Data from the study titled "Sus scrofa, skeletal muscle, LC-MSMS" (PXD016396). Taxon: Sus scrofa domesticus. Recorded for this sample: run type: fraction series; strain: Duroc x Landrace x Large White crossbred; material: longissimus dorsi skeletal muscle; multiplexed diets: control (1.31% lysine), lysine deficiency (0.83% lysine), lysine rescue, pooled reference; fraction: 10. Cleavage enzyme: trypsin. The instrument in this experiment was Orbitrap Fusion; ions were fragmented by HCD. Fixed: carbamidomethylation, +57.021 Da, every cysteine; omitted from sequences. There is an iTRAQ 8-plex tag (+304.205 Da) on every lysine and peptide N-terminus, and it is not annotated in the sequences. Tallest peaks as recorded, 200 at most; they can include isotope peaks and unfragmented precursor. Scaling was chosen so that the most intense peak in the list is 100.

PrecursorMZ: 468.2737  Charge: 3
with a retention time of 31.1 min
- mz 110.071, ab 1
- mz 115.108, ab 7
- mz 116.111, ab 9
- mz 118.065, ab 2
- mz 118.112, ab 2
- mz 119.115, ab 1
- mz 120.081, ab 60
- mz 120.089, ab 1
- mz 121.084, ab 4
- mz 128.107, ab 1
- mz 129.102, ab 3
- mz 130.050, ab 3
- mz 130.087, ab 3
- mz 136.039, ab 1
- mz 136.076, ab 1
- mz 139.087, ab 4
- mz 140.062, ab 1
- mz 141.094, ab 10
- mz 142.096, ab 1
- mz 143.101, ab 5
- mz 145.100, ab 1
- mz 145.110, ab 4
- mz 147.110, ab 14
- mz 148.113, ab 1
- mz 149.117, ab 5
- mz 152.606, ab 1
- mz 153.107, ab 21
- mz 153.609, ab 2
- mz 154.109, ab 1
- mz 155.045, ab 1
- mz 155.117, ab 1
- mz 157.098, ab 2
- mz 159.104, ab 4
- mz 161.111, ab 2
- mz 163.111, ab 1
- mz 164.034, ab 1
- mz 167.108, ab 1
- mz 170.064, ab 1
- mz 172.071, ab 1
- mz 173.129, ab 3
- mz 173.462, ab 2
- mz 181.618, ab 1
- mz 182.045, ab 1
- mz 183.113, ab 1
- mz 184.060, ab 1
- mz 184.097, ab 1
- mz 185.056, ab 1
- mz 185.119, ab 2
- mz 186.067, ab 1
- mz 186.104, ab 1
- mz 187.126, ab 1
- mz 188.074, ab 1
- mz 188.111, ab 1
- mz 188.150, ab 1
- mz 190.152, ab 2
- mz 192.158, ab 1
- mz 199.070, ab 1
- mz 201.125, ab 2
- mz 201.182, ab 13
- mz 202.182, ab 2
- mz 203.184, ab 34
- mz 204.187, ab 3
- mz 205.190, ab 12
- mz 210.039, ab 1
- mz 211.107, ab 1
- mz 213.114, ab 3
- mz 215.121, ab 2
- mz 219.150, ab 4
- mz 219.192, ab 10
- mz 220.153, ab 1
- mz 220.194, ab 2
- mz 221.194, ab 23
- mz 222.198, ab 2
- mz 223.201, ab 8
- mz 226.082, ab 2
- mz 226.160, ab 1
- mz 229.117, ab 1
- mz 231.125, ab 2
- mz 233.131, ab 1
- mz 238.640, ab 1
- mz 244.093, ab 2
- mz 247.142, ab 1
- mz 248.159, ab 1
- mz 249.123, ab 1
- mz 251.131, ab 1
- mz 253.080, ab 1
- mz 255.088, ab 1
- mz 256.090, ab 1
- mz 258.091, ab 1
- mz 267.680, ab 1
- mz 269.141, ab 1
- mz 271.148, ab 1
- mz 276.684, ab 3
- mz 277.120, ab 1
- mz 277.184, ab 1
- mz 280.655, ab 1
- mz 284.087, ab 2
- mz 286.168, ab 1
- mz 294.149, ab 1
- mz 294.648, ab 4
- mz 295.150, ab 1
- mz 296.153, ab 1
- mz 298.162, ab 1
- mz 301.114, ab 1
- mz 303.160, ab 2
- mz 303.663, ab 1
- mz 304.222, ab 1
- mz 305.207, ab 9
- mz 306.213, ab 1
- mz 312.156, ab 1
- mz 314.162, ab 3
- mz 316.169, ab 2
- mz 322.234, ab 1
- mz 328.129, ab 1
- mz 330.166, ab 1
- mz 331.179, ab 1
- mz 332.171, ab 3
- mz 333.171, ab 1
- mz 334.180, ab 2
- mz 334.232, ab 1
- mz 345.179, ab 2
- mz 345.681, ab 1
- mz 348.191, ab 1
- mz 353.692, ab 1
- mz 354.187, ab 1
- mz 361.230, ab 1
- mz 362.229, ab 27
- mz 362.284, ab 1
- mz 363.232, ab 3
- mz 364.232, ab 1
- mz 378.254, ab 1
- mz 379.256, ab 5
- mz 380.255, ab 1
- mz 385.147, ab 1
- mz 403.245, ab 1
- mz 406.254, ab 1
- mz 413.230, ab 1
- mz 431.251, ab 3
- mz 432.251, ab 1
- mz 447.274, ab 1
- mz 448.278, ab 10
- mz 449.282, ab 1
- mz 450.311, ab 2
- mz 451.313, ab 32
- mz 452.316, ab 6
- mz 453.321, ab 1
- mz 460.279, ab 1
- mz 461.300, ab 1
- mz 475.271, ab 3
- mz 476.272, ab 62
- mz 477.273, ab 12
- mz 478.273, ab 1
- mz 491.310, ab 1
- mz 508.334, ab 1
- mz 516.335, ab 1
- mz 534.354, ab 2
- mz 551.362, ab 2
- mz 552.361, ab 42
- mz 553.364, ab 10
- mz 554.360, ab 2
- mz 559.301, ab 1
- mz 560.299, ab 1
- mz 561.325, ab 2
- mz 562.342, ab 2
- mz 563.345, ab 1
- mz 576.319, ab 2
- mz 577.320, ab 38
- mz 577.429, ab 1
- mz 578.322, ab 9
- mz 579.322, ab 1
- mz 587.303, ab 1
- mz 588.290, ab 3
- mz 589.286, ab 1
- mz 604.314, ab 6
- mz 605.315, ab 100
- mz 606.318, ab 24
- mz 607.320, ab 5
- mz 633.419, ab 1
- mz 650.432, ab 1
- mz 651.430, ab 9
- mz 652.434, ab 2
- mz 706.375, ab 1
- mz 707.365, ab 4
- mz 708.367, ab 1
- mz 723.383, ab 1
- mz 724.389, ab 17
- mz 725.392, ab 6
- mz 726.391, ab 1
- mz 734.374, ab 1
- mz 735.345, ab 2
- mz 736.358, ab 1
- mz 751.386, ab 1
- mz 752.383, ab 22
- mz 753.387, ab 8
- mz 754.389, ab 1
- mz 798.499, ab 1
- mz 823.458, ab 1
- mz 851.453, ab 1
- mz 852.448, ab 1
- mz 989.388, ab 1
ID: GNEFVTK
ID confidence: secure
Elemental formula: C49[13C]14H103N15[15N]2O18; Explained intensity: 55%; Backbone bonds with an ion: 6 of 6; Termini: one end was not made by the enzyme
Annotation: 115.108 is reporter, 116.111 is reporter, 118.112 is reporter, 119.115 is reporter, 226.160 is y1++, 247.142 is internal FV, 267.680 is y2-H2O++, 276.684 is y2++, 277.184 is y2++ M+1, 305.207 is whole tag, 306.213 is whole tag M+1, 334.232 is a1, 348.191 is internal FVT, 362.229 is b1, 363.232 is b1 M+1, 448.278 is a2, 449.282 is a2 M+1, 451.313 is y1, 452.316 is y1 M+1, 453.321 is y1 M+2, 476.272 is b2, 477.273 is b2 M+1, 478.273 is b2 M+2, 534.354 is y2-H2O, 552.361 is y2, 553.364 is y2 M+1, 577.320 is a3, 578.322 is a3 M+1, 579.322 is a3 M+2, 587.303 is b3-H2O, 588.290 is b3-NH3, 605.315 is b3, 606.318 is b3 M+1, 607.320 is b3 M+2, 633.419 is y3-H2O, 651.430 is y3, 652.434 is y3 M+1, 724.389 is a4, 725.392 is a4 M+1, 726.391 is a4 M+2, 734.374 is b4-H2O, 752.383 is b4, 753.387 is b4 M+1, 754.389 is b4 M+2, 798.499 is y4, 823.458 is a5, 851.453 is b5, 852.448 is b5 M+1